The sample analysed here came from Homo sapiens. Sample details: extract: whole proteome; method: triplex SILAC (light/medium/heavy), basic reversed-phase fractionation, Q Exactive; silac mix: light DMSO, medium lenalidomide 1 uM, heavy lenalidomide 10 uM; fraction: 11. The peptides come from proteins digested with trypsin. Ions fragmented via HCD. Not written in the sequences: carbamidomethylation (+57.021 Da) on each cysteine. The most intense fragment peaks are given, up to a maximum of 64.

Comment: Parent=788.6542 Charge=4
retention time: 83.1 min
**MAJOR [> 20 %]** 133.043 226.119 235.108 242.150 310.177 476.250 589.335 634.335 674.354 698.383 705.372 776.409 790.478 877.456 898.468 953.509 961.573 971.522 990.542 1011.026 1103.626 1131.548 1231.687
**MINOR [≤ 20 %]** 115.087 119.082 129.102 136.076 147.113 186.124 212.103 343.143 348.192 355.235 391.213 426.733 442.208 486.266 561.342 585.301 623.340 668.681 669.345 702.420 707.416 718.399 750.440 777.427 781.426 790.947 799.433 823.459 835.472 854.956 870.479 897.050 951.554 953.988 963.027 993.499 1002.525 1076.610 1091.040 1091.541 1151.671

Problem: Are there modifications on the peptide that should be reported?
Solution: No reportable modification.

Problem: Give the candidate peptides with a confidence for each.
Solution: DKGGINLTATCPQSELDAETVKSILAEYK (99%)

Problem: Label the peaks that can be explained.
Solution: y1-H2O 129.102 | Imm-C(cam) 133.043 | Imm-Y 136.076 | y1 147.113 | KG internal 186.124 | b2-H2O 226.119 | y2 310.177 | b8-H2O 2+ 391.213 | b9-H2O 2+ 426.733 | b10 2+ 486.266 | b6 585.301 | y5 623.340 | y18 3+ 674.354 | b7 698.383 | b8-H2O 781.426 | b8 799.433 | y7 823.459 | y15 2+ 854.956 | y16 2+ 898.468 | y8 951.554 | b10-H2O 953.509 | y17-NH3 2+ 953.988 | b10 971.522 | y18 2+ 1011.026 | y19 2+ 1091.040 | y19 2+ isotope 1091.541 | b11 1131.548 | y10 1151.671

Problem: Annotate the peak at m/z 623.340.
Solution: For m/z 623.340, the assignment is y5: the last 5 residues (LAEYK), charge 1+.

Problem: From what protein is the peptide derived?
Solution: Developmentally-regulated GTP-binding protein 1 (DRG1, Q9Y295), residues 185 to 213.

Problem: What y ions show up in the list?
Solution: y1, y2, y5, y7, y8, y10, y15, y16, y18 and y19.